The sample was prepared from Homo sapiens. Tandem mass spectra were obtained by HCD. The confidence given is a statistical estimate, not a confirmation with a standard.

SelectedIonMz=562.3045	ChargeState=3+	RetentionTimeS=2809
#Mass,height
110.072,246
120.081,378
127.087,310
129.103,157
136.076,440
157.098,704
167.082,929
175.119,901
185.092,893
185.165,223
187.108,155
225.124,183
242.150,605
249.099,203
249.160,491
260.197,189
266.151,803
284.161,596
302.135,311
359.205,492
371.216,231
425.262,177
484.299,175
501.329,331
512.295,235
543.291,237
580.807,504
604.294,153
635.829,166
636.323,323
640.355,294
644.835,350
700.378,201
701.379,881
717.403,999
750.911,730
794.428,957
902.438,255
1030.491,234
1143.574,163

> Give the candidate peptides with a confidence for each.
{"PSVLQLQSDSELGRR": "very strong, 99%"}

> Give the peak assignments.
  717.403 y6
  794.428 y14^2+
  167.082 b2-H2O
  175.119 y1
  185.092 b2
  701.379 y12^2+
  266.151 b3-H2O
  750.911 y13^2+
  157.098 a2
  242.150 internal-LQ
  284.161 b3
  580.807 y10^2+
  359.205 y6^2+
  644.835 y11^2+
  501.329 y4
  636.323 y11-NH3^2+
  902.438 y8-NH3
  1030.491 y9-NH3
  371.216 y3-NH3
  700.378 y6-NH3
  484.299 y4-NH3
  635.829 y11-H2O^2+
  1143.574 y10-NH3
  187.108 internal-SV

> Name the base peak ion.
m/z 717.403: y6, the last 6 residues (SELGRR), charge 1+.

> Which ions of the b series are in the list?
b2 and b3.

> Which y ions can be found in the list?
y1, y4, y6, y10, y11, y12, y13 and y14.

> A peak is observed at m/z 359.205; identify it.
Peak m/z 359.205 -> y6^2+: the last 6 residues (SELGRR), charge 2+.